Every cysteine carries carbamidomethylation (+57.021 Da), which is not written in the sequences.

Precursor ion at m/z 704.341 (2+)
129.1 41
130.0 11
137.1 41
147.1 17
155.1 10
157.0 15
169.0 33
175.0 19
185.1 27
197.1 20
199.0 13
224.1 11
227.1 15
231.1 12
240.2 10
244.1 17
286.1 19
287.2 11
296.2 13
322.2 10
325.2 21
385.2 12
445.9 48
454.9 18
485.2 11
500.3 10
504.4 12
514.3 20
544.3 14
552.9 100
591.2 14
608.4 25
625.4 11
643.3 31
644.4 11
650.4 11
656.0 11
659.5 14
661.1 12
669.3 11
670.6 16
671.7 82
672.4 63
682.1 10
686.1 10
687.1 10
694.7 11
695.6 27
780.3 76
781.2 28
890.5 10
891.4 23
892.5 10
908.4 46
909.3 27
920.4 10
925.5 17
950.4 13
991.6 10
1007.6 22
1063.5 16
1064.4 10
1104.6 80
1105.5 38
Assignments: y1 185.1 | y3 385.2 | y4 514.3 | y5 643.3 | y6 780.3 | y7 908.4 | y7++ 454.9 | y8 1007.6 | y8++ 504.4 | y9 1104.6 | y9++ 552.9 | b2 175.0 | b5 500.3 | y7-H2O 890.5 | y7-NH3 891.4 | y7-H2O++ 445.9 | b2-H2O 157.0 | b3-H2O 286.1 | a2 147.1 | precursor-H2O++ 695.6 | y5 M+1 644.4 | y6 M+1 781.2 | y7-NH3 M+1 892.5 | y7 M+1 909.3 | y9 M+1 1105.5
Peptide call: SSEPVQHEESIR(+10)
ID confidence: 99%
Modifications: a heavy SILAC label on R12
Matched intensity: 52%
Protein match: Tight junction protein 2 (TJP2, Q9UDY2)
Precursor neutral mass: 1406.667 Da
Order not fixed by the main ion series: S10-I11

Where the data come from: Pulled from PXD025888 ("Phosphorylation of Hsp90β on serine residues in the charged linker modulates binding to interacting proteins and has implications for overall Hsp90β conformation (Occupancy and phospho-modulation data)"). The sample is from Homo sapiens. Instrument used: Orbitrap Fusion. Low-resolution MS/MS; allow 0.5 m/z on fragment masses.